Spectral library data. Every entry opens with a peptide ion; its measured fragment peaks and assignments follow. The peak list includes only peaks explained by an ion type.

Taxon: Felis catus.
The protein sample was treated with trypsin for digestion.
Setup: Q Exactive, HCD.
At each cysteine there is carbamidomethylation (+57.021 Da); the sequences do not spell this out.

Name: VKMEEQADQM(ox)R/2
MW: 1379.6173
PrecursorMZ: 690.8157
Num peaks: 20
175.119 19 y1
228.170 71 b2
359.211 22 b3
386.216 16 y3-64
450.212 18 y3
572.275 14 y5-64
609.283 47 y10-64^2
632.764 14 y10-17^2
636.273 21 y5
641.284 67 y10^2
658.818 100 parent-64^2
682.306 18 parent-17^2
700.337 8 y6-64
764.333 20 y6
829.379 18 y7-64
893.369 31 y7
931.418 7 b8
1022.424 26 y8
1089.463 89 y9-64
1153.464 76 y9
Chance of being right: 0.99